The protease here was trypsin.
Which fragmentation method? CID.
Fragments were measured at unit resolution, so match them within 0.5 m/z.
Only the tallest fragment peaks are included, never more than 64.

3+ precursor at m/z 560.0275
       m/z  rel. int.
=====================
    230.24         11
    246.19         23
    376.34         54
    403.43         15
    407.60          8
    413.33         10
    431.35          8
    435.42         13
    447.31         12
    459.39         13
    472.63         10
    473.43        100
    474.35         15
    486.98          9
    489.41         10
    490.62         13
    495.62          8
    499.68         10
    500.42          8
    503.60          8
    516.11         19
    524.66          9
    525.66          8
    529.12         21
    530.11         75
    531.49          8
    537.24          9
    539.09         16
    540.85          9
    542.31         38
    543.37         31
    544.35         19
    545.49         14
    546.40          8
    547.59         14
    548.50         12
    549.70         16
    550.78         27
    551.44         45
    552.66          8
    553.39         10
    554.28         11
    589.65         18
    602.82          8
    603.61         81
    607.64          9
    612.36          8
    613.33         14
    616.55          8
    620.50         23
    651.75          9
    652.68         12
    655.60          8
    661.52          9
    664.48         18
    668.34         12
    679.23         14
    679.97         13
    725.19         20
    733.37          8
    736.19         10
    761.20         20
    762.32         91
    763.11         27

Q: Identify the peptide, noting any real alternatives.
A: [TMT6plex]-LK[TMT6plex]GGMLFPK[TMT6plex]
Confidence in the match: 0.99
Lower-ranked matches: none close

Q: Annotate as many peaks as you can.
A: 376.34 (y1), 473.43 (y2), 620.50 (y3), 733.37 (y4), 530.11 (b6++), 603.61 (b7++), 554.28 (p-H2O+++), 474.35 (y2 iso1)

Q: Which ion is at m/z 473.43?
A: The ion y2 gives the peak at m/z 473.43; it corresponds to the last 2 residues (PK), charge 1+.